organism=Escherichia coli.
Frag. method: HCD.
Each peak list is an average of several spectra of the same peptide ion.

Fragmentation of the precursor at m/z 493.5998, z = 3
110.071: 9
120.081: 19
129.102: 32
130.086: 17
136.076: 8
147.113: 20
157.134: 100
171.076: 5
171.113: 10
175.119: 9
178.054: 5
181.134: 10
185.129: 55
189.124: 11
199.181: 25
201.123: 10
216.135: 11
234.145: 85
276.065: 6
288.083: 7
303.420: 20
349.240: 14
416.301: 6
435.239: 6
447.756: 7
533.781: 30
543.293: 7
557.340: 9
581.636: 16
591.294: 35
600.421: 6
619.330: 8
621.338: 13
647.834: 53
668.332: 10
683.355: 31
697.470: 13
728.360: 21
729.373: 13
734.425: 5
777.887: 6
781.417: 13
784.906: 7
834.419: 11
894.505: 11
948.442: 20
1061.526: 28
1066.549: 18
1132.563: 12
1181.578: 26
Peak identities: 157.134 -> a2, 234.145 -> y2, 185.129 -> b2, 647.834 -> y11^2, 591.294 -> y10^2, 129.102 -> y1-H2O, 683.355 -> y12^2, 533.781 -> y9^2, 1181.578 -> y10, 147.113 -> y1, 1066.549 -> y9, 130.086 -> y1-NH3, 781.417 -> y6, 216.135 -> y2-H2O, 894.505 -> y7, 668.332 -> y5, 136.076 -> imm Y, 447.756 -> y7^2, 288.083 -> int(DGD)
Call: LALDGDLIRYDSK - secure
Elemental formula: C65H107N17O22
Calculated monoisotopic mass: 1477.7777 Da
Share of listed intensity explained: 61%
Protein match: Uncharacterized protein YaiW (yaiW, P77562)
Residues the ladder does not order: G5-D6, R9-D11